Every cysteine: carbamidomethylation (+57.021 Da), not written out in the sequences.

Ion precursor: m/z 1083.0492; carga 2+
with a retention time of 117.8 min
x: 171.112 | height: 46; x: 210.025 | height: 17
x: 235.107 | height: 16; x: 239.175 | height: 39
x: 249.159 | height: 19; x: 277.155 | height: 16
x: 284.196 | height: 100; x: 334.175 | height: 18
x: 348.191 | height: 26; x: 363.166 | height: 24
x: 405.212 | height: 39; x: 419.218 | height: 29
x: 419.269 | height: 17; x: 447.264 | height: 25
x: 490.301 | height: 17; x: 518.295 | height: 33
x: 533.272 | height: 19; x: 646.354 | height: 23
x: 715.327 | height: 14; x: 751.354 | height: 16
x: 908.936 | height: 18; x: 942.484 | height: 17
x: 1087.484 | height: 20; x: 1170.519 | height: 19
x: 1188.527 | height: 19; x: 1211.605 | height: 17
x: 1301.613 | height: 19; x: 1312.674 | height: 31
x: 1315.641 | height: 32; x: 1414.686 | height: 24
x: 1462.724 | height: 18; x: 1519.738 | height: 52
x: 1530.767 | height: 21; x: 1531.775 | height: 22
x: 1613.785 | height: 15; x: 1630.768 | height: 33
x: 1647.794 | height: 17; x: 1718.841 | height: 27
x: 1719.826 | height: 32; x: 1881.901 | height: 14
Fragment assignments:
mz,ion
284.196,b3
1519.738,y15
171.112,b2
1630.768,y16-NH3
518.295,b5
1315.641,y13
1718.841,y17
348.191,int. AIY
447.264,b4
363.166,int. YAQ
646.354,b6
1531.775,b15+i
1530.767,b15
249.159,int. IY-CO
908.936,b18-NH3²⁺
1462.724,y14
490.301,a5
942.484,y9
1647.794,y16
235.107,int. YA
277.155,int. IY
1881.901,y18
Candidates, best first:
1. VAIYAQGFSQASHGLSDTLLS | 0.90
Modifications: none
Molecular formula: C96H149N25O32
Intensity explained: 60%
Bond coverage: 9 of 20
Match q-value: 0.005
Protein match: L-ornithine N(5)-monooxygenase (pvdA, Q51548)
Neutral mass: 2164.084 Da
Peptide ends: one end was not made by the enzyme
Order not fixed by the main ion series: V1-A2, S9-S12, H13-L15, S16-S21

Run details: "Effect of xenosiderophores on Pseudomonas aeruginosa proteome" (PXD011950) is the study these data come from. The sample material stems from Pseudomonas aeruginosa PAO1. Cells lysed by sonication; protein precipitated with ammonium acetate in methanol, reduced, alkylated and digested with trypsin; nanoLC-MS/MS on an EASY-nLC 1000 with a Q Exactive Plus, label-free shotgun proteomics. Sample details: strain: PAO1; material: cell lysate; medium: iron-starvation medium. Peptides were produced with trypsin as the protease.